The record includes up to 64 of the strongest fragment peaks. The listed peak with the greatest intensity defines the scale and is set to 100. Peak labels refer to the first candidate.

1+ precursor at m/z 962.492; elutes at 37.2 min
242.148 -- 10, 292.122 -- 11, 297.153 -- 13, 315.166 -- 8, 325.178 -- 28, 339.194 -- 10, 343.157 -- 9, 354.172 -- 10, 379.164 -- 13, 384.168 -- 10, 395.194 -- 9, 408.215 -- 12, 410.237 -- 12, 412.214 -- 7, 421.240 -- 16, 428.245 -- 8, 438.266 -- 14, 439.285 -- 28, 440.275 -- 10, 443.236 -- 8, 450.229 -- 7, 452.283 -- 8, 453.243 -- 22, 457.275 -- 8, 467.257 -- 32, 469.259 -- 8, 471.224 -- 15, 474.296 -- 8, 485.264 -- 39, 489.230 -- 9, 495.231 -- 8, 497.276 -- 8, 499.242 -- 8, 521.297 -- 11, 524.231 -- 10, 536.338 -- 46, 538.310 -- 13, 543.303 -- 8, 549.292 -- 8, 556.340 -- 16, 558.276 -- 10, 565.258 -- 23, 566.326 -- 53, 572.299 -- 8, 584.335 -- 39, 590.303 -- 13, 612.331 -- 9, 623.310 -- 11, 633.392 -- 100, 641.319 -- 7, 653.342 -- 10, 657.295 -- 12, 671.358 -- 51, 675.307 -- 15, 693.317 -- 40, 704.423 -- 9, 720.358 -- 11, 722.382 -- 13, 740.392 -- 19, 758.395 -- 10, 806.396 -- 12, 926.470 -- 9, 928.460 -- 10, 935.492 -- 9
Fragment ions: y2 +SW 292.122, y3 +S 379.164, y5 +SV 565.258, y6 +Q 693.317, y7 +I 806.396, b5 485.264, b6 +V 584.335, b7 +S 671.358, b8 +S 758.395, y6-H2O 675.307, b5-H2O 467.257, b6-H2O 566.326, b7-H2O 653.342, b8-H2O 740.392, a5 457.275, a6 556.340, QSV-H2O internal 297.153, QSV internal 315.166, VIQS internal 428.245
Match: GVIQSVSSW (0.99)
PTMs: none | Formula: C43H67N11O14 | Share of listed intensity explained: 40% | Backbone bonds with an ion: 7 of 8 | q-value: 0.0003 | Source protein: Protein ARK2N (ARK2N, Q96B23) | Position in protein: 349-357 | Protein's organism: Homo sapiens | Measured neutral mass: 961.485 Da | Order taken from the database: G1-V2

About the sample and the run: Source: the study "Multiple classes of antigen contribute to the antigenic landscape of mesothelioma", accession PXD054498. The sample was obtained from Homo sapiens. Sample details: material: pleural effusion cells; clinical group: epithelioid malignant pleural mesothelioma; extract: HLA class I peptides (W6/32 immunoprecipitation). Sample preparation did not include digestion with a protease. Instrument = Bruker Daltonics timsTOF series.